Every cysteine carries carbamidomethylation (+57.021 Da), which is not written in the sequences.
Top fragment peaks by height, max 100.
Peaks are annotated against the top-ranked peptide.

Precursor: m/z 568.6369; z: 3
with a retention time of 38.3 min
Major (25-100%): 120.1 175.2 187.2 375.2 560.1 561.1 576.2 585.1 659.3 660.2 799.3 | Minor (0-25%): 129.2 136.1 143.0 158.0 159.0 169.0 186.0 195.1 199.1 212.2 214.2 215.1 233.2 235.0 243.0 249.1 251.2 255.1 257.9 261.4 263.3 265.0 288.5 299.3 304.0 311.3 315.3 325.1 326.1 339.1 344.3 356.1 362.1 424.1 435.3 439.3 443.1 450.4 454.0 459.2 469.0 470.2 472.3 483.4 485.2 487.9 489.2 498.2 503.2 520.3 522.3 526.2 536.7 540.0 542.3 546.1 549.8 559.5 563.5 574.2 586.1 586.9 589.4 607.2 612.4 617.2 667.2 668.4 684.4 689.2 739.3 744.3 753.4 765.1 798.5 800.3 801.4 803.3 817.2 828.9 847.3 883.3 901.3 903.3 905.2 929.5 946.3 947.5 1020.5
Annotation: 175.2 (y1) | 304.0 (y2) | 375.2 (y3) | 503.2 (y4) | 560.1 (y5) | 659.3 (y6) | 1020.5 (y9) | 215.1 (b2) | 472.3 (b4) | 585.1 (b5) | 684.4 (b6) | 799.3 (b7) | 946.3 (b8) | 485.2 (y4-H2O) | 326.1 (b3-H2O) | 120.1 (Imm-F) | 561.1 (y5 M+1) | 586.1 (b5 M+1) | 660.2 (y6 M+1) | 800.3 (b7 M+1)
Rank 1: TLEQLVDFVVGQAER (high, 99%)
Elemental formula: C75H122N20O25; Calculated monoisotopic mass: 1702.8890 Da; Intensity explained: 41%; Cleavages seen: 12 of 14; Protein match: Origin recognition complex subunit 3 (Orc3, Q9Y1B4); Neutral mass: 1702.889 Da

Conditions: Species listed for the study: Drosophila melanogaster and Homo sapiens. Proteins were cut into peptides with trypsin. MS/MS acquired on Orbitrap Fusion. Low-resolution MS/MS; allow 0.5 m/z on fragment masses.